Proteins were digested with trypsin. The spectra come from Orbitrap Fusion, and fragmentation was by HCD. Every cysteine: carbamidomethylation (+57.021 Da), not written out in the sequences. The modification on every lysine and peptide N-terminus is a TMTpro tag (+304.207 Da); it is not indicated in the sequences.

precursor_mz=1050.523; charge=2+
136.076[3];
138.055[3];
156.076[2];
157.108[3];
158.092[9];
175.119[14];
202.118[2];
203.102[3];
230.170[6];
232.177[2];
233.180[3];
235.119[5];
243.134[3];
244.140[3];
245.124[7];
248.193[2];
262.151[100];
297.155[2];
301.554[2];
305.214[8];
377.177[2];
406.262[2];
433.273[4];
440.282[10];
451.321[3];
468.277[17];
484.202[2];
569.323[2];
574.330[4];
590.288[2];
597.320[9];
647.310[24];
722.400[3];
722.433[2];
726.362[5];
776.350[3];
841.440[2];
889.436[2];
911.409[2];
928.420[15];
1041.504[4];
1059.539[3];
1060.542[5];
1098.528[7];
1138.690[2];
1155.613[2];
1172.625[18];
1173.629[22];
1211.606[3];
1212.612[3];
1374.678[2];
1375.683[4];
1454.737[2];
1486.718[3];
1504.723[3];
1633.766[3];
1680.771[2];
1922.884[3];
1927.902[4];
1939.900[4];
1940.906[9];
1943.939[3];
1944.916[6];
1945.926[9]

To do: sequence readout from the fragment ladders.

The neutral mass of the precursor (m/z 1050.523, 2+) is 2099.031 Da.

y ladder, starting at 19.018 for water plus a proton, read from the C-terminus:
y1 175.119: +156.101 = R
y2 262.151: +87.032 = S
y3 377.177: +115.026 = D
y? 590.288: +213.111 = a gap, perhaps G + R, or N + V
y? 647.310: +57.022 = G
y? 776.350: +129.040 = E
y? 889.436: +113.086 = L/I
y? 1059.539: +170.103 = a gap, perhaps A + V, or G + L/I
y? 1172.625: +113.086 = L/I
y? 1374.678: +202.053 = a gap, perhaps D + S
The last y ion falls 725.36 short of MH+, which corresponds to an unassigned stretch

b ladder, starting at 1.007 for a proton, read from the N-terminus:
b1 468.277: +467.270 = Y with the terminal +304.21
b2 597.320: +129.043 = E
b3 726.362: +129.042 = E
b5 928.420: +202.058 = a gap, perhaps A + M, or D + S
b6 1041.504: +113.084 = L/I
b7 1098.528: +57.024 = G
b8 1211.606: +113.078 = L/I

The steps fix YEE[gap 202.058]LGLLEG[gap 213.111]DSR, where a mass stands for residues that they leave open. Mass does not tell L from I, so L stands for either.

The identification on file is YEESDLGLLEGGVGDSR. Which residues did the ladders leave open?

202.058 Da is SD, whose residues add up to 202.059.
213.111 Da is GVG, whose residues add up to 213.111.
Total: 2099.034 Da calculated, 2099.031 Da from the precursor.

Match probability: 0.99
Annotation: 262.151 y2 | 647.310 y7 | 1173.629 y12 isotope | 1172.625 y12 | 468.277 b1 | 928.420 b5 | 175.119 y1 | 440.282 a1 | 597.320 b2 | 158.092 y1-NH3 | 305.214 tag ion | 245.124 y2-NH3 | 1098.528 b7 | 726.362 b3 | 1041.504 b6 | 1212.612 b8 isotope | 776.350 y8 | 1059.539 y11 | 157.108 y1-H2O | 244.140 y2-H2O | 136.076 Y immonium | 1211.606 b8 | 243.134 internal-LE | 889.436 y9 | 590.288 y6 | 1374.678 y14 | 569.323 a2 | 377.177 y3